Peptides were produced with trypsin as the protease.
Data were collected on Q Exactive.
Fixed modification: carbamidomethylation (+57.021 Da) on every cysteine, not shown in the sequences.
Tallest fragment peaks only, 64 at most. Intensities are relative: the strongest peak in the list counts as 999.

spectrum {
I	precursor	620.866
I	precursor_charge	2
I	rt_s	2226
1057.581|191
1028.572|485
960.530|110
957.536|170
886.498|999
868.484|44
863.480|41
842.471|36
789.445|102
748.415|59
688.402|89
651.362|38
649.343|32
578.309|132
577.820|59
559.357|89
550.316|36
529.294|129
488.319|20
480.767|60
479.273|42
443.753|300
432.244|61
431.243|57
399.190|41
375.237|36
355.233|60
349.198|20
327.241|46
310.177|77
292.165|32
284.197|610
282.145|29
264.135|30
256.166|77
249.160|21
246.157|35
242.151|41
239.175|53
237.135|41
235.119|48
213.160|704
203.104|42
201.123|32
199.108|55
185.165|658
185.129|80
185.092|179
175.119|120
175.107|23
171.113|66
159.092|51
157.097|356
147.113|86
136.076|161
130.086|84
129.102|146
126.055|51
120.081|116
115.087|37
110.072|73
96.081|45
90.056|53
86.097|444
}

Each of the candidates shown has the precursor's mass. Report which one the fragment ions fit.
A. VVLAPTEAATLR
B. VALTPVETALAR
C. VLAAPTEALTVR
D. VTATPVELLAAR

Select C (VLAAPTEALTVR). Matched b and y ions: 1 for A, 6 for B, 14 for C and 3 for D.

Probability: 0.99
Marked peaks:
175.119  y1
375.237  y3
488.319  y4
559.357  y5
688.402  y6
789.445  y7
886.498  y8
443.753  y8 2+
957.536  y9
479.273  y9 2+
1028.572  y10
213.160  b2
284.197  b3
355.233  b4
868.484  y8-H2O
185.165  a2
327.241  a4
171.113  PT-CO internal
185.129  LA internal
199.108  PT internal
201.123  TV internal
256.166  LAA internal
399.190  APTE internal
86.097  imm. L/I